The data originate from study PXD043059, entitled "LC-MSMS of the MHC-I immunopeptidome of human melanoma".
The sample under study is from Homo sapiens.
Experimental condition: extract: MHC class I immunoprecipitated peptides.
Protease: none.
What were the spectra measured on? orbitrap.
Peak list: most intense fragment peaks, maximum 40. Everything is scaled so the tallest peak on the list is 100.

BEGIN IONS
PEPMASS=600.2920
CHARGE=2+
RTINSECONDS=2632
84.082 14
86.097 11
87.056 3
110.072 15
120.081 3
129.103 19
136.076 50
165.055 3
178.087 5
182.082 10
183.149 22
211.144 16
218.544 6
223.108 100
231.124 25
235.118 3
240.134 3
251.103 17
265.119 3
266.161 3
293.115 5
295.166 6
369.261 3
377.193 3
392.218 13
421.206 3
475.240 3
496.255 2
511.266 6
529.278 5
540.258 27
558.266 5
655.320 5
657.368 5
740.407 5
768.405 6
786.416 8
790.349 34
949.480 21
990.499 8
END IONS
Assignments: 182.082 y1 +Y, 295.166 y2 +L, 392.218 y3 +P, 529.278 y4 +H, 657.368 y5 +K, 786.416 y6 +E, 949.480 y7 +Y, 475.240 y7²⁺, 251.103 b2 +SY, 511.266 y4-H2O, 768.405 y6-H2O, 790.349 b6-H2O, 223.108 a2, 183.149 internal-PL-CO, 211.144 internal-PL, 235.118 internal-HP, 265.119 internal-YE-CO, 266.161 internal-KH, 293.115 internal-YE, 421.206 internal-YEK, 558.266 internal-YEKH, 84.082 imm K-NH3, 86.097 imm L/I, 110.072 imm H, 136.076 imm Y
Ranking:
1. SYYEKHPLY, probability 0.99
Mods: none
Theoretical neutral mass: 1198.5659 Da
Error: +3.0 ppm
Bond coverage: 7 of 8
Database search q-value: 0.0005
Observed mass: 1198.569 Da
Order taken from the database: S1-Y2